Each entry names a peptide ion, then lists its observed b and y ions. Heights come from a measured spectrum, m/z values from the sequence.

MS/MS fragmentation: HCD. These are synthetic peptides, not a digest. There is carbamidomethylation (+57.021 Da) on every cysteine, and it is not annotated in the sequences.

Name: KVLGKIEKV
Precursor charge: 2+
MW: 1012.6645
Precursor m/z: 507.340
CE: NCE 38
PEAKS
118.086 9.5 [y1];
228.171 23.8 [b2];
246.181 47.6 [y2];
341.255 9.5 [b3];
375.224 28.6 [y3];
393.758 4.8 [y7(2+)];
398.276 23.8 [b4];
448.800 4.8 [b8(2+)];
488.308 19.1 [y4];
526.371 9.5 [b5];
616.403 14.3 [y5];
639.455 9.5 [b6];
673.424 42.9 [y6];
768.498 33.3 [b7];
786.508 100.0 [y7];
885.577 33.3 [y8]

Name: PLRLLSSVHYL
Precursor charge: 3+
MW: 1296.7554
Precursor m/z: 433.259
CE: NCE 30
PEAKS
132.102 6.0 [y1];
184.126 7.0 [b3(2+)];
211.144 7.0 [b2];
240.668 8.0 [b4(2+)];
295.165 44.0 [y2];
297.210 12.0 [b5(2+)];
340.726 5.0 [b6(2+)];
367.245 17.0 [b3];
384.242 10.0 [b7(2+)];
432.224 27.0 [y3];
433.777 7.0 [b8(2+)];
480.329 21.0 [b4];
502.306 45.0 [b9(2+)];
531.293 7.0 [y4];
544.317 21.0 [y9(2+)];
593.413 6.0 [b5];
600.859 41.0 [y10(2+)];
618.325 8.0 [y5];
705.357 19.0 [y6];
767.477 38.0 [b7];
866.546 100.0 [b8]

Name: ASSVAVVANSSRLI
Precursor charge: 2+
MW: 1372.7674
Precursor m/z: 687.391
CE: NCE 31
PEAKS
159.076 5.0 [b2];
246.108 4.0 [b3];
345.177 14.0 [b4];
401.287 3.0 [y3];
416.214 18.0 [b5];
488.319 4.0 [y4];
515.282 12.0 [b6];
575.351 8.0 [y5];
614.351 2.0 [b7];
689.394 31.0 [y6];
760.431 71.0 [y7];
859.500 100.0 [y8];
958.568 59.0 [y9];
1029.605 65.0 [y10];
1128.674 4.0 [y11];
1215.706 1.0 [y12]

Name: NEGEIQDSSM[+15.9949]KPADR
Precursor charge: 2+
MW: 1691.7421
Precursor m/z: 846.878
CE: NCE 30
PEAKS
175.119 29.8 [y1];
244.093 47.4 [b2];
290.146 3.5 [y2];
301.114 15.8 [b3];
361.183 3.5 [y3];
430.157 73.7 [b4];
458.236 100.0 [y4];
511.732 1.8 [y9(2+)];
543.241 19.3 [b5];
575.761 8.8 [y10(2+)];
586.331 15.8 [y5];
632.304 28.1 [y11(2+)];
671.299 8.8 [b6];
696.825 12.3 [y12(2+)];
725.336 59.7 [y13(2+)];
733.366 5.3 [y6];
786.326 15.8 [b7];
789.857 17.5 [y14(2+)];
820.398 14.0 [y7];
873.358 3.5 [b8];
907.430 40.4 [y8];
1022.457 47.4 [y9];
1150.516 59.7 [y10];
1235.521 8.8 [b11];
1263.600 28.1 [y11];
1392.642 3.5 [y12];
1449.664 12.3 [y13];
1518.638 7.0 [b14]

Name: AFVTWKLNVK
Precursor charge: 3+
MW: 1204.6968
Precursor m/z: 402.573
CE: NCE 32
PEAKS
147.113 37.5 [y1];
219.113 37.5 [b2];
246.181 18.8 [y2];
360.224 37.5 [y3];
394.245 37.5 [y6(2+)];
444.769 68.8 [y7(2+)];
473.308 87.5 [y4];
494.303 25.0 [y8(2+)];
601.403 100.0 [y5];
787.482 62.5 [y6];
888.530 50.0 [y7]

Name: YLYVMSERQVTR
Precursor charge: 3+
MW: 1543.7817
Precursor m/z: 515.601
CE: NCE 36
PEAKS
175.119 12.0 [y1];
276.167 2.0 [y2];
277.155 13.0 [b2];
330.201 7.0 [y5(2+)];
375.235 1.0 [y3];
438.238 4.0 [y7(2+)];
503.294 3.0 [y4];
503.759 17.0 [y8(2+)];
553.293 27.0 [y9(2+)];
634.824 100.0 [y10(2+)];
635.318 65.0 [b10(2+)];
691.366 22.0 [y11(2+)];
1006.510 1.0 [y8]

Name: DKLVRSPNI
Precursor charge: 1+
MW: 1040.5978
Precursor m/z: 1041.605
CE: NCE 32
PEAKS
244.129 4.0 [b2];
343.198 6.0 [y3];
357.213 6.0 [b3];
430.230 4.0 [y4];
456.282 7.0 [b4];
586.331 4.0 [y5];
612.383 29.0 [b5];
685.399 3.0 [y6];
699.415 16.0 [b6];
796.468 2.0 [b7];
798.483 3.0 [y7];
910.510 8.0 [b8];
926.578 100.0 [y8]

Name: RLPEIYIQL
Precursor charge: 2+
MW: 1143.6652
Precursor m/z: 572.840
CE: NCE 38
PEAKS
132.102 10.0 [y1];
260.160 9.0 [y2];
270.192 6.0 [b2];
386.721 1.0 [b6(2+)];
496.288 48.0 [b4];
609.372 73.0 [b5];
772.435 100.0 [b6];
885.519 18.0 [b7];
1013.578 5.0 [b8]

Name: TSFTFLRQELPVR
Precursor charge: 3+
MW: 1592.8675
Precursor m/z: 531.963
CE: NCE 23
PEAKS
189.087 20.0 [b2];
336.155 1.0 [b3];
371.240 5.0 [y3];
427.232 1.0 [b7(2+)];
437.203 2.0 [b4];
449.267 4.0 [y7(2+)];
484.324 2.0 [y4];
505.809 8.0 [y8(2+)];
555.783 2.0 [b9(2+)];
579.343 19.0 [y9(2+)];
612.325 1.0 [b10(2+)];
629.867 44.0 [y10(2+)];
703.401 100.0 [y11(2+)];
741.425 2.0 [y6];
746.917 19.0 [y12(2+)]

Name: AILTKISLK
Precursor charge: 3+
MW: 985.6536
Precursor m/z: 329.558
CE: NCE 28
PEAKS
147.113 38.0 [y1];
185.128 34.0 [b2];
260.197 34.0 [y2];
294.708 9.0 [y5(2+)];
298.213 2.0 [b3];
345.231 29.0 [y6(2+)];
347.229 54.0 [y3];
401.773 41.0 [y7(2+)];
458.315 3.0 [y8(2+)];
460.313 57.0 [y4];
588.408 68.0 [y5];
689.456 100.0 [y6];
802.540 9.0 [y7]

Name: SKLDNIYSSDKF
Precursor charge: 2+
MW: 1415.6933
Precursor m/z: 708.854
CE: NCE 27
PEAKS
166.086 15.0 [y1];
216.134 100.0 [b2];
294.181 44.0 [y2];
329.218 35.0 [b3];
409.208 13.0 [y3];
444.245 36.0 [b4];
496.240 22.0 [y4];
558.288 10.0 [b5];
583.272 43.0 [y5];
601.290 1.0 [y10(2+)];
626.314 19.0 [b11(2+)];
665.338 23.0 [y11(2+)];
671.372 44.0 [b6];
746.336 58.0 [y6];
834.436 24.0 [b7];
859.420 11.0 [y7];
921.468 10.0 [b8];
973.463 24.0 [y8];
1008.500 6.0 [b9];
1088.490 38.0 [y9];
1123.527 38.0 [b10];
1201.573 69.0 [y10];
1251.622 4.0 [b11]

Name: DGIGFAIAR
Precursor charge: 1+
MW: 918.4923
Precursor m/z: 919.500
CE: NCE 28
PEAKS
175.119 8.0 [y1];
246.156 2.0 [y2];
359.240 1.0 [y3];
430.277 1.0 [y4];
490.230 2.0 [b5];
561.267 8.0 [b6];
674.351 3.0 [b7];
745.388 2.0 [b8];
804.473 100.0 [y8]